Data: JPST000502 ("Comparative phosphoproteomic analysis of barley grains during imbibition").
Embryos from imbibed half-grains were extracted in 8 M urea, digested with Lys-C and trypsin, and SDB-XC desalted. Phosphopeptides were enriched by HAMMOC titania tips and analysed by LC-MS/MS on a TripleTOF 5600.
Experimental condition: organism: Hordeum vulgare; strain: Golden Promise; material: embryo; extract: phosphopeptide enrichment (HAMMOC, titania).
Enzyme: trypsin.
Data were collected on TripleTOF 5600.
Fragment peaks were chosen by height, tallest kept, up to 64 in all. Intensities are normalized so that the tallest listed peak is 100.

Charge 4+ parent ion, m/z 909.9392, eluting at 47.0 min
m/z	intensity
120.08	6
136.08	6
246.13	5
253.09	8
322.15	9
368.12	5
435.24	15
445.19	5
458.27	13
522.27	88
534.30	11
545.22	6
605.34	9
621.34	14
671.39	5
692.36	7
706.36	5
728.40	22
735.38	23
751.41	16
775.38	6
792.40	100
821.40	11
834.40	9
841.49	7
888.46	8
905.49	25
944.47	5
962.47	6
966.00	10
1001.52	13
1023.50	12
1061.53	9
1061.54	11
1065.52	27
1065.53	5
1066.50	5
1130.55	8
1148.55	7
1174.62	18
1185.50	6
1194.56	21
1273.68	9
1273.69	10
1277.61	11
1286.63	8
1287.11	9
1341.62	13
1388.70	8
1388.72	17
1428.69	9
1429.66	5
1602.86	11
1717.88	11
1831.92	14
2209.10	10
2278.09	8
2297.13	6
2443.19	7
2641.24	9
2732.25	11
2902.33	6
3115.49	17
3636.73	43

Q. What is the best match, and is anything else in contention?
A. DHDKPIQQVLVDLTDGGVDYSFEC[Carbamidomethyl]IGNVSIM[Oxidation]R
ID confidence: confident, 99%

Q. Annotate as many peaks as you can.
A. 322.15 y2, 435.24 y3, 522.27 y4, 621.34 y5, 735.38 y6, 792.40 y7, 905.49 y8, 1065.52 y9, 1194.56 y10, 1341.62 y11, 1428.69 y12, 253.09 b2, 368.12 b3, 706.36 b6, 834.40 b7, 962.47 b8, 1061.54 b9, 1174.62 b10, 1273.69 b11, 1388.72 b12, 751.41 b13 2+, 1602.86 b14, 1717.88 b15, 1831.92 b17, 966.00 b18 2+, 1023.50 b19 2+, 2209.10 b20, 1148.55 b21 2+, 2443.19 b22, 1286.63 b23 2+, 2732.25 b24, 2902.33 b26, 3115.49 b28, 458.27 y4-CH4SO, 671.39 y6-CH4SO, 728.40 y7-CH4SO, 775.38 y7-NH3, 841.49 y8-CH4SO, 888.46 y8-NH3, 1001.52 y9-CH4SO, 944.47 b8-H2O, 2278.09 b21-H2O, 1277.61 b23-H2O 2+, 3636.73 precursor, 445.19 internal DLTD, 120.08 Imm-F, 136.08 Imm-Y

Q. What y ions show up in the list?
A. y2, y3, y4, y5, y6, y7, y8, y9, y10, y11 and y12.

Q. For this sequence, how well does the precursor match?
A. The calculated m/z equals 909.9382; accordingly, the error equals +1.1 ppm.

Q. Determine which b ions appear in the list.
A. b2, b3, b6, b7, b8, b9, b10, b11, b12, b13, b14, b15, b17, b18, b19, b20, b21, b22, b23, b24, b26 and b28.

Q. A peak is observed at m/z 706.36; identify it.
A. Peak m/z 706.36 -> b6: the first 6 residues (DHDKPI), charge 1+.